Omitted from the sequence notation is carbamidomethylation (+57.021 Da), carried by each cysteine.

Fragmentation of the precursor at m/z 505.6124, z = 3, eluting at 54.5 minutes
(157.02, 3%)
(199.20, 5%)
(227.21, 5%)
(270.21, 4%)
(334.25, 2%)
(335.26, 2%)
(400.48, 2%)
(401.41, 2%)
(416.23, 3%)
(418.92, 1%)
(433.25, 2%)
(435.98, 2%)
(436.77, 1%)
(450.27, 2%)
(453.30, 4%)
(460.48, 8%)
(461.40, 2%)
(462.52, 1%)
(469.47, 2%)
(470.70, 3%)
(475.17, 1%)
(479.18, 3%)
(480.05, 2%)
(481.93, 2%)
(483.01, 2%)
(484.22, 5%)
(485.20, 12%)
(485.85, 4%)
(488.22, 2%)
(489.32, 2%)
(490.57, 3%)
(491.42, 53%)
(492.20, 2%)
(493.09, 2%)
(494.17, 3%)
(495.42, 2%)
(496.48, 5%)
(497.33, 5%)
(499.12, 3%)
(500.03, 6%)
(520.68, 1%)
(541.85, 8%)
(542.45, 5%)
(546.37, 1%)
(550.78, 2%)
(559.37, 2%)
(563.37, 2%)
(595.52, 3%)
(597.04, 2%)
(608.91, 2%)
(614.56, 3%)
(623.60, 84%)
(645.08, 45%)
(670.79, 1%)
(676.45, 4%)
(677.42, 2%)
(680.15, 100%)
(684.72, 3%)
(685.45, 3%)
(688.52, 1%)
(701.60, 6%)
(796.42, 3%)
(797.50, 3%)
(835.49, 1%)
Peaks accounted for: 489.32 y4+; 485.20 y8++; 541.85 y9++ +I; 623.60 y10++ +Y; 680.15 y11++ +I; 157.02 b1+ +(+43.01)-I; 270.21 b2+ +I; 645.08 b5+ +YIV; 563.37 b9++
First choice: (+43.01)-IIYIVHDEVKDK (prob. 0.85); alternatively something else (prob. 0.15)
PTMs: carbamylation on the N-terminus
Formula: C69H111N17O21
Intensity explained: 57%
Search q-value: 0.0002
Source protein: Proteasome subunit alpha type-3 (Psma3, O70435)
Protein positions: 197-208
Residues the ladder does not order: H6-E8, K10-K12

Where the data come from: Organism(s): Mus musculus. The sample was digested using trypsin. The spectra come from Orbitrap Fusion ETD, and fragmentation was by CID. Fragment masses are of low resolution, good to about 0.5 m/z.